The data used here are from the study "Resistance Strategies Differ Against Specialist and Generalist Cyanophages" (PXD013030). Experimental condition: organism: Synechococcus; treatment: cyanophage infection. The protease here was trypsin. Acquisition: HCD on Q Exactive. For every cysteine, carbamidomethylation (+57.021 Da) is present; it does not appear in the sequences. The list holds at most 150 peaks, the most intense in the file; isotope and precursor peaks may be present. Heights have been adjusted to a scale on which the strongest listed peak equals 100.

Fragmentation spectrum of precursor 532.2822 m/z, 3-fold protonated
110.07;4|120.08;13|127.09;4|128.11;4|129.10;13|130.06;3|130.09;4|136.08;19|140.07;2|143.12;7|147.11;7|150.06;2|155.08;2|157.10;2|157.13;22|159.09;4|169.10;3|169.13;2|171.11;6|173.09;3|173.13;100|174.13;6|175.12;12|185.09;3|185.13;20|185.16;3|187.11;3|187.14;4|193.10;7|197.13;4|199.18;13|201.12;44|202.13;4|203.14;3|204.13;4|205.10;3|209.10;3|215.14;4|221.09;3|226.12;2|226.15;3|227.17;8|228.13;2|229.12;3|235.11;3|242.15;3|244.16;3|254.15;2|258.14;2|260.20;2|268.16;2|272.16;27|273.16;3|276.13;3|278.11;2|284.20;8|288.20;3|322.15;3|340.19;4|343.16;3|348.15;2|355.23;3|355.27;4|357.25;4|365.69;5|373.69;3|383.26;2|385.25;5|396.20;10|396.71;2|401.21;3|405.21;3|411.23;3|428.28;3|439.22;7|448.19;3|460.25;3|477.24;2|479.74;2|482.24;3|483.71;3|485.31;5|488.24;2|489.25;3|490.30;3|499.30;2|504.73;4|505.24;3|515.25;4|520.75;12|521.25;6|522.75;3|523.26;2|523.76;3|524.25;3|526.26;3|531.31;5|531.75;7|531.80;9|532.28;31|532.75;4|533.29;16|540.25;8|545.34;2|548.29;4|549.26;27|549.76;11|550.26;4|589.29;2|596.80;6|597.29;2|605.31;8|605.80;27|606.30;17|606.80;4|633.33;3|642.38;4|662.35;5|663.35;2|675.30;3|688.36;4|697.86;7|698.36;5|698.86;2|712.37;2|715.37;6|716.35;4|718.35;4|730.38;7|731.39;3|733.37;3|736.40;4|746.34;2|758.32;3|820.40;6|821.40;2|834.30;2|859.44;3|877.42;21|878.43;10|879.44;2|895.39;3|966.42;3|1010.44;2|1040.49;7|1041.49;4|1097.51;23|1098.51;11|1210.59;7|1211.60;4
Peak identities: 203.14 (y(2)), 340.19 (y(3)), 411.23 (y(4)), 548.29 (y(5)), 605.31 (y(6)), 733.37 (y(7)), 820.40 (y(8)), 877.42 (y(9)), 439.22 (y(9)(2+)), 1040.49 (y(10)), 520.75 (y(10)(2+)), 1097.51 (y(11)), 549.26 (y(11)(2+)), 1210.59 (y(12)), 605.80 (y(12)(2+)), 662.35 (y(13)(2+)), 697.86 (y(14)(2+)), 201.12 (b(2)), 272.16 (b(3)), 385.25 (b(4)), 185.13 (y(2)-H2O), 716.35 (y(7)-NH3), 540.25 (y(11)-H2O(2+)), 596.80 (y(12)-H2O(2+)), 254.15 (b(3)-H2O), 173.13 (a(2)), 244.16 (a(3)), 357.25 (a(4)), 532.28 (precursor(3+)), 143.12 (internal VA-CO), 171.11 (internal VA), 193.10 (internal GY-CO), 199.18 (internal II-CO), 209.10 (internal HA), 221.09 (internal GY), 227.17 (internal II), 278.11 (internal GYG), 284.20 (internal VAI), 355.23 (internal AIIG), 110.07 (immonium H), 136.08 (immonium Y), 174.13 (a(2) iso1), 202.13 (b(2) iso1), 273.16 (b(3) iso1), 521.25 (y(10)(2+) iso1), 549.76 (y(11)(2+) iso1), 550.26 (y(11)(2+) iso2), 597.29 (y(12)-H2O(2+) iso1), 606.30 (y(12)(2+) iso1), 606.80 (y(12)(2+) iso2), 698.36 (y(14)(2+) iso1), 698.86 (y(14)(2+) iso2), 821.40 (y(8) iso1), 878.43 (y(9) iso1), 879.44 (y(9) iso2), 1041.49 (y(10) iso1), 1098.51 (y(11) iso1), 1211.60 (y(12) iso1)
ID: TVAIIGYGSQGHAHAL (firm)
Mass error: -1.0 ppm
Intensity explained: 62%
Backbone bonds with an ion: 13 of 15
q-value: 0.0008
Observed mass: 1593.825 Da
Residues whose order the peaks leave open: T1-V2, A15-L16